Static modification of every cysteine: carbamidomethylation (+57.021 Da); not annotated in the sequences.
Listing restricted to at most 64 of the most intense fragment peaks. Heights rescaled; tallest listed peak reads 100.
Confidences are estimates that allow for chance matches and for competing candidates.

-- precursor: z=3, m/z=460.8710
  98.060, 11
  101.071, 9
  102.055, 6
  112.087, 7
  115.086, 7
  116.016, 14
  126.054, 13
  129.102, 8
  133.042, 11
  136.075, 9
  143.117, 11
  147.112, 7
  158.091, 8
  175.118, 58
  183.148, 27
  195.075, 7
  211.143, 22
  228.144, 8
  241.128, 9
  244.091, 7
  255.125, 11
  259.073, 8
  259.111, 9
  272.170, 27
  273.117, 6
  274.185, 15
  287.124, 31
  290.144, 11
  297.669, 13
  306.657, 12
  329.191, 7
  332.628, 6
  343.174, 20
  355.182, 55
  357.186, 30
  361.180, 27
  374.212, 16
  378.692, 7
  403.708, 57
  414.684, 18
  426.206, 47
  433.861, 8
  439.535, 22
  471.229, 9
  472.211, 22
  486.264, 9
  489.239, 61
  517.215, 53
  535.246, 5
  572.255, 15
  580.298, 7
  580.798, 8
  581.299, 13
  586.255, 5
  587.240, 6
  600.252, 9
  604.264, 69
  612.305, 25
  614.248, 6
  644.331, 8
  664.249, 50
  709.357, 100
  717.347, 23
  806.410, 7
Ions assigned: y1 +R at 175.118, y2 +D at 290.144, y3 +A at 361.180, y4 +Q at 489.239, y5 +D at 604.264, y6 +L at 717.347, b2 +RA at 228.144, b3 +E at 357.186, b4 +C at 517.215, b4++ at 259.111, b5 +M(+15.99) at 664.249, b5++ at 332.628, y1-NH3 at 158.091, y2-NH3 at 273.117, y3-H2O at 343.174, y4-H2O at 471.229, y4-NH3 at 472.211, y5-H2O at 586.255, y5-NH3 at 587.240, b5-CH4SO at 600.252, a3 at 329.191, precursor-CH4SO+++ at 439.535, imm. Q at 101.071, imm. E at 102.055, imm. R-NH3 at 112.087, imm. C(cam) at 133.042
Sequence: RAECM(+15.99)LDQADR
How sure: 99%
Modified residues: oxidation on M5 | Elemental formula: C52H89N19O21S2 | Calculated mass: 1379.5922 Da | Precursor mass error: -0.7 ppm | Cleavages seen: 9 of 10 | Source protein: Lymphocyte cytosolic protein 1 (L-plastin) (LCP1, A0A671TQQ4) | Protein positions: 327-337 | Measured neutral mass: 1379.591 Da

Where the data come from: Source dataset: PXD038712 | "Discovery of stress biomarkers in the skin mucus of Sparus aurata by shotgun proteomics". Source organism: Sparus aurata. Conditions of this sample: material: skin mucus; treatment: hypoxia. Proteolysis: trypsin. The instrument used was Q Exactive.